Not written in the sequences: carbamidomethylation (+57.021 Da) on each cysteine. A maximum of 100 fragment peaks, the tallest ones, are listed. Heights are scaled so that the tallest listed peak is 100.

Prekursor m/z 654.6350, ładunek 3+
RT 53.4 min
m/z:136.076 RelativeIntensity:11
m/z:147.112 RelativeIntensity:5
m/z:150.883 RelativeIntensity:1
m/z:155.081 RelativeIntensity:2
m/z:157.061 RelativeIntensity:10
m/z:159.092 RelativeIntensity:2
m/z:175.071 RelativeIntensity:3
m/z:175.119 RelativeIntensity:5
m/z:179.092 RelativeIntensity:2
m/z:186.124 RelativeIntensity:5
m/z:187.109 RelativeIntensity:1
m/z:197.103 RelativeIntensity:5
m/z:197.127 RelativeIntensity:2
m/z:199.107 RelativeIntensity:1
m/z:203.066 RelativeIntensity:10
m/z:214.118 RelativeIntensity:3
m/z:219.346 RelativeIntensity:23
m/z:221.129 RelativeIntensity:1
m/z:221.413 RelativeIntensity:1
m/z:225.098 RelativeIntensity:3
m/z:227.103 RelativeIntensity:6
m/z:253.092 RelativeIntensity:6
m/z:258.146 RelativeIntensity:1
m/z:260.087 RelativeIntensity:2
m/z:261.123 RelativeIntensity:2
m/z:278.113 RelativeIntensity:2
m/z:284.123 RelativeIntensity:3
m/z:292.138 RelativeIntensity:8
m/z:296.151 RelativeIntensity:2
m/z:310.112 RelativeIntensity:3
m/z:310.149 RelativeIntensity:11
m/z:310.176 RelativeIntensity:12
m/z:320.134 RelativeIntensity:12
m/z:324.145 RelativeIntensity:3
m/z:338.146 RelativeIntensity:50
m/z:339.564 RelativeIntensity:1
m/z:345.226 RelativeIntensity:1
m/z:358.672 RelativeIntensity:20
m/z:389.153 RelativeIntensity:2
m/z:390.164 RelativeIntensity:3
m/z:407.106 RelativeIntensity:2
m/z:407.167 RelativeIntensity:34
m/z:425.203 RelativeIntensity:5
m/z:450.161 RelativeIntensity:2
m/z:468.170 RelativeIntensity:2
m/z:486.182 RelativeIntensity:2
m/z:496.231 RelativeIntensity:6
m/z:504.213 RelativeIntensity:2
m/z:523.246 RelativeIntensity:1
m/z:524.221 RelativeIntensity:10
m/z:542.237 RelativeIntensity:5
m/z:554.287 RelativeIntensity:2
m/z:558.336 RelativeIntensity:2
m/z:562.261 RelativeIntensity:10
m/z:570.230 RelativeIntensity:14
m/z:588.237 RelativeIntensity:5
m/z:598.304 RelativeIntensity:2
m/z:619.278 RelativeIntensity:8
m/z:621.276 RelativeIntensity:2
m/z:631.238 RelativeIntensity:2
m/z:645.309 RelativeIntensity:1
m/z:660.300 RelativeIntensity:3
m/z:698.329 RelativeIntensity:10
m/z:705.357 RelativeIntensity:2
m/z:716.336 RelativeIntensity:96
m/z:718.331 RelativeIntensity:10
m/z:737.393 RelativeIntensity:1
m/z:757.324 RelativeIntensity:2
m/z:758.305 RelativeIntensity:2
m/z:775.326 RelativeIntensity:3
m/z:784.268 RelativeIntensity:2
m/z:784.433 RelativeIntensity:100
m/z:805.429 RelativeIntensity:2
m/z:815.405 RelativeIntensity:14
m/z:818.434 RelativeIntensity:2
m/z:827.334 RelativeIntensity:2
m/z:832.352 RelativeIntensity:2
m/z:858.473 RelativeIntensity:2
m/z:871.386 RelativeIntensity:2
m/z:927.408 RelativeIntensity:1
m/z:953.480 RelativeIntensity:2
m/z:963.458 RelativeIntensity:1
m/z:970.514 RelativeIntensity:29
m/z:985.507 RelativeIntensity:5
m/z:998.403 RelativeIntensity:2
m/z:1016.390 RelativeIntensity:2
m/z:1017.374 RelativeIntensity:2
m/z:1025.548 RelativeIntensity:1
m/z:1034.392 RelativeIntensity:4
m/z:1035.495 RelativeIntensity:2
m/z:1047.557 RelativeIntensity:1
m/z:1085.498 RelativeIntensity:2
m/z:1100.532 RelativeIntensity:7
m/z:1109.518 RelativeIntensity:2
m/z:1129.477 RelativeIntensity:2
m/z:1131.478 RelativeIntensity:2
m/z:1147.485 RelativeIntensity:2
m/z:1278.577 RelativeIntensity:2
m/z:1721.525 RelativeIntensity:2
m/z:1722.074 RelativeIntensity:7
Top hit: SDGPEYNVDGLVPGHDYK (confidence 99%)
Formula: C86H124N22O31; Monoisotopic mass: 1960.8803 Da; Share of listed intensity explained: 44%; Bonds covered: 13 of 17; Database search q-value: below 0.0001; Species: Drosophila melanogaster; Measured neutral mass: 1960.883 Da
Peak identities:
147.112,y1+
310.176,y2+
425.203,y3+
562.261,y4+
619.278,y5+
310.149,y5++
716.336,y6+
358.672,y6++
815.405,y7+
985.507,y9+
1100.532,y10+
203.066,b2+
260.087,b3+
486.182,b5+
1034.392,b10+
1147.485,b11+
698.329,y6-H2O+
468.170,b5-H2O+
631.238,b6-H2O+
1016.390,b10-H2O+
1017.374,b10-NH3+
1129.477,b11-H2O+
175.071,a2+
284.123,internal GPE
292.138,internal PGH
310.112,internal GHD
390.164,internal PEY
407.167,internal PGHD
570.230,internal PGHDY
136.076,imm(Y)

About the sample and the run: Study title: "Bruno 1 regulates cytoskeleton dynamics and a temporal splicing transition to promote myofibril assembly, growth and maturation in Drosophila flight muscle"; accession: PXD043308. Species of origin: Drosophila melanogaster. Conditions of this sample: material: flight muscle. The peptides result from digestion with trypsin. Measured on Q Exactive HF (HCD).